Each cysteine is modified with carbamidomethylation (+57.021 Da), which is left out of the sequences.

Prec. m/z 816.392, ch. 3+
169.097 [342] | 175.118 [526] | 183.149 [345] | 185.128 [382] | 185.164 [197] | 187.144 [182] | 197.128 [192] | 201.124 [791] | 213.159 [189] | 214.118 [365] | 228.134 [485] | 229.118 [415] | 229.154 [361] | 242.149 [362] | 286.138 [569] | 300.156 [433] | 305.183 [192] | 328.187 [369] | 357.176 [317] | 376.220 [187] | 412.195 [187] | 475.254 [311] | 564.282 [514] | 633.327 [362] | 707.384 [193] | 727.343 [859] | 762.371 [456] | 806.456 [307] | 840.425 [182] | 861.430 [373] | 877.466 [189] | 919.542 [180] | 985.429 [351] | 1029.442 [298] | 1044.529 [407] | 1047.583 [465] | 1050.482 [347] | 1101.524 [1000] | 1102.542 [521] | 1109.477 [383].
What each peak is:
214.12  internal VGG
300.16  b3
305.18  y3
328.19  internal DLV
376.22  y4
564.28  y6
727.34  y7
840.43  y8
1029.44  b11
1044.53  y10
1101.52  y11
Sequence: ADLVDTNGAGDAFVGGFLYGMATGK
Certainty: 0.90
Next best: none close
Mods: none; Chemical formula: C108H163N27O36S; Intensity explained: 32%; Cleavages seen: 9 of 24; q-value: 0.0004

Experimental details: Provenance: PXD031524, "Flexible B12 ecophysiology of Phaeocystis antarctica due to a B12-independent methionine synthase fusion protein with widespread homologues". Source organism: Phaeocystis antarctica. Cleavage enzyme: trypsin. The spectra were recorded on Q Exactive.